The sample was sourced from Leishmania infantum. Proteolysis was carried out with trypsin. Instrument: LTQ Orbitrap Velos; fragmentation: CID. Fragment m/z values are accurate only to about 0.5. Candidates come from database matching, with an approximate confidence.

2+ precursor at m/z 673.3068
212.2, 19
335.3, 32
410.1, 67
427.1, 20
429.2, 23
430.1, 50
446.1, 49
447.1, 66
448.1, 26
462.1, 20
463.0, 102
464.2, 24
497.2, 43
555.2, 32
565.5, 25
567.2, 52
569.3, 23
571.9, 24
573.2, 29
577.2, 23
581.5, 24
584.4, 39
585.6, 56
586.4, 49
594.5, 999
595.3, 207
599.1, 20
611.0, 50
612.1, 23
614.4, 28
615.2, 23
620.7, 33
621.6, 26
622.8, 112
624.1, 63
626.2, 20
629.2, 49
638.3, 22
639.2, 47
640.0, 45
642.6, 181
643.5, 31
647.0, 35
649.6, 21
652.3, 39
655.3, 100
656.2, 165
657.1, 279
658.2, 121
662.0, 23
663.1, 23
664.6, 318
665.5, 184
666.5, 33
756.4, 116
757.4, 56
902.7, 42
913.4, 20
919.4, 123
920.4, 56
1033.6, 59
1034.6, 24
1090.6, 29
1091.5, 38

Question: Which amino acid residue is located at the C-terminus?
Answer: K, lysine.

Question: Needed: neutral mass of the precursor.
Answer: Using (m/z − 1.00728) × 2, the mass is 1344.599 Da.

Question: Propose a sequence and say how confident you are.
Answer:
  TGPGNYNSGYSTK | 99%

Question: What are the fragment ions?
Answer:
ion	m/z
y3	335.3
b5	427.1
b6-NH3	573.2
y11²⁺	594.5
y12²⁺	622.8
y6	642.6
y6+i	643.5
p-H2O²⁺	664.6
y7	756.4
y7+i	757.4
y8	919.4
y8+i	920.4
y9	1033.6
y9+i	1034.6
y10	1090.6

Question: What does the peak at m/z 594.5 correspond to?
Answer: The ion at m/z 594.5 is y11²⁺, corresponding to the last 11 residues (PGNYNSGYSTK), charge 2+.